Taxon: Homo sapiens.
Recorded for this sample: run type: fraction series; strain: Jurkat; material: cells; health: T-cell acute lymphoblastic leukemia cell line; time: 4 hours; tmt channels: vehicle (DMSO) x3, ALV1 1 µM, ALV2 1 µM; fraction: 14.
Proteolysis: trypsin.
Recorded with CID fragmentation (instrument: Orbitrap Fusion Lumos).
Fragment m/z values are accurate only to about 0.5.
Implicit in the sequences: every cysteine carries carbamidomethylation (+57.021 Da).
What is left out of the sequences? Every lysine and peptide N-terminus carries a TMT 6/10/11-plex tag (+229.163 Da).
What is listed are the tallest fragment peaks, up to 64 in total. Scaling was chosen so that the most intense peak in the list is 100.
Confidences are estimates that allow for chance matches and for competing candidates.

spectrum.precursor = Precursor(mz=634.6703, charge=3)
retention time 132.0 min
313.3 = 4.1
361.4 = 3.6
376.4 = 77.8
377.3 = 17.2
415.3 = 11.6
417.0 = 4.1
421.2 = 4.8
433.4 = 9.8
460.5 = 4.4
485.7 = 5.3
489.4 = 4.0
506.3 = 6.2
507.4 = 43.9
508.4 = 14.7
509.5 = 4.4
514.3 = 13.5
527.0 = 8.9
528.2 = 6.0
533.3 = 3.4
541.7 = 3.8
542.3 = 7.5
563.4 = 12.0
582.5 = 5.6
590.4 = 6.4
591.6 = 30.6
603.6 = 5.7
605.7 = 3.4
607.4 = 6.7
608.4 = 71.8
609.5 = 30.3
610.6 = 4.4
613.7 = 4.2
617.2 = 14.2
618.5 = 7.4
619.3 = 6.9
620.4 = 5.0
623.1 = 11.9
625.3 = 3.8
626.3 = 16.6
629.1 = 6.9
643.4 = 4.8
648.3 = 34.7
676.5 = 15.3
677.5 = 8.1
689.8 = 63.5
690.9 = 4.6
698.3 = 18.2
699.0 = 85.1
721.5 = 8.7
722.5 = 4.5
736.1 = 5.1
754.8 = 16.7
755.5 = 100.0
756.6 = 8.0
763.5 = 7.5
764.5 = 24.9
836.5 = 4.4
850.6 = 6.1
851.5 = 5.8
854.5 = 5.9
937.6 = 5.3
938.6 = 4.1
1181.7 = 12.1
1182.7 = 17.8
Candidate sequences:
  FGEISSSDEITMK - 0.99
Modified residues: only the fixed ones | Molecular formula: C77[13C]8H138N16[15N]2O28S | Cleavages seen: 7 of 12 | From protein: Protein DOP1B (DOP1B, Q9Y3R5) | Residues: 2214-2226 | Residues whose order the peaks leave open: F1-E3, D8-E9
Identified fragments: 376.4: y1, 507.4: y2, 608.4: y3, 721.5: y4, 361.4: y4^2, 563.4: b3, 676.5: b4, 937.6: b7, 1181.7: b9, 591.6: b9^2, 648.3: b10^2, 698.3: b11^2, 489.4: y2-H2O, 590.4: y3-H2O, 527.0: y7^2 or b8^2, 508.4: y2+i, 609.5: y3+i, 677.5: b4+i, 722.5: y4+i